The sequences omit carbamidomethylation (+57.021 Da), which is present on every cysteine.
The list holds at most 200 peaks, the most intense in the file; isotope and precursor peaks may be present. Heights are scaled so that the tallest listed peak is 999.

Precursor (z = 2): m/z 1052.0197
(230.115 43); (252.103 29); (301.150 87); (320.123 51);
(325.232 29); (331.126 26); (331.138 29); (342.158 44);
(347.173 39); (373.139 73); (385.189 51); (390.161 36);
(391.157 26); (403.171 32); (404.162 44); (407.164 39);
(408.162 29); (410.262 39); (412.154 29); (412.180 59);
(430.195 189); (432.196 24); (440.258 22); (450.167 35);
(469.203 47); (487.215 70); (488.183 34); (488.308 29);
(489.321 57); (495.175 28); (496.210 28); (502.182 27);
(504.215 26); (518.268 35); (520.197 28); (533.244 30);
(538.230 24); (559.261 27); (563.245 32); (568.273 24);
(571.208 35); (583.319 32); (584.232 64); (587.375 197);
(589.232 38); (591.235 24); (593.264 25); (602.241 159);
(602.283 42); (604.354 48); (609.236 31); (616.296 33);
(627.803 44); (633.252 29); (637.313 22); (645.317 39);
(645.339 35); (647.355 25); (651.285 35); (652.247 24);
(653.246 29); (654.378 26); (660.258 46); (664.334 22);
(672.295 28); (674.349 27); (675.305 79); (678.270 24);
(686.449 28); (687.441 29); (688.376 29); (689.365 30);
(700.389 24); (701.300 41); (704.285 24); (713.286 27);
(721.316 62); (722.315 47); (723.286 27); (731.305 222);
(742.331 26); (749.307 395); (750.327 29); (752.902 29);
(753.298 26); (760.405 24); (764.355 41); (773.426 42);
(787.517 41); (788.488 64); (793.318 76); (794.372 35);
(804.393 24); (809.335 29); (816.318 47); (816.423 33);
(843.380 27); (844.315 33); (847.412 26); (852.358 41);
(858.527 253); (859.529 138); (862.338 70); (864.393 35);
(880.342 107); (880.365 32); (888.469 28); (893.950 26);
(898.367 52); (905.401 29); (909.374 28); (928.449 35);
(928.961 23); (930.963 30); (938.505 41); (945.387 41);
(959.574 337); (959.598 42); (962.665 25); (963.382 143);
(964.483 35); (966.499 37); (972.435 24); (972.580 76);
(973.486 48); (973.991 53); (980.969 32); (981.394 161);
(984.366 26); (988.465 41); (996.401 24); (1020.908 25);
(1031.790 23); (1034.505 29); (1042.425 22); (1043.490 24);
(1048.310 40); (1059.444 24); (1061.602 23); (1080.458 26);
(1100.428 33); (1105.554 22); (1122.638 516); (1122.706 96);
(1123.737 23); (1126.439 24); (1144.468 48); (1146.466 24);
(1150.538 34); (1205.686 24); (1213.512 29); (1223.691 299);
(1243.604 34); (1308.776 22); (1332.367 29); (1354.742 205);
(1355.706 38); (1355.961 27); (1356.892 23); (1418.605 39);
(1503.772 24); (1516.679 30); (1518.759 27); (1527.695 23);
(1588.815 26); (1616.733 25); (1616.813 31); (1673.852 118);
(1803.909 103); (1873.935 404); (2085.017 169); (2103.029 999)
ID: SAAAEGDFMTYTATVVEVLK (almost certain)
Monoisotopic mass: 2102.0242 Da | Share of listed intensity explained: 55% | Cleavages seen: 13 of 19 | Protein: Complement component 5 (c5, A0A8C9XJE4) | Location: 1579-1598 | Observed mass: 2102.025 Da | Residues the ladder does not order: S1-A3, A13-T14, E17-K20
Explained peaks:
230.115,b3+
301.150,b4+
320.123,GDF internal
412.180,b5-H2O+
430.195,b5+
469.203,b6-H2O+
487.215,b6+
488.308,y4+
584.232,b7-H2O+
587.375,y5+
602.241,b7+
686.449,y6+
721.316,a8+
722.315,a8+ isotope
731.305,b8-H2O+
749.307,b8+
852.358,a9+
858.527,y8+
859.529,y8+ isotope
862.338,b9-H2O+
880.342,b9+
928.449,y17-H2O++
959.574,y9+
963.382,b10-H2O+
964.483,y18-NH3++
981.394,b10+
1043.490,precursor-NH3++
1122.638,y10+
1126.439,b11-H2O+
1144.468,b11+
1205.686,y11-H2O+
1223.691,y11+
1354.742,y12+
1516.679,b15+
1616.813,y14+
1673.852,y15+
1873.935,y17+
2103.029,precursor+

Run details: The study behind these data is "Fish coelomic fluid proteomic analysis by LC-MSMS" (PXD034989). The protease used was trypsin. Instrument = timsTOF Pro.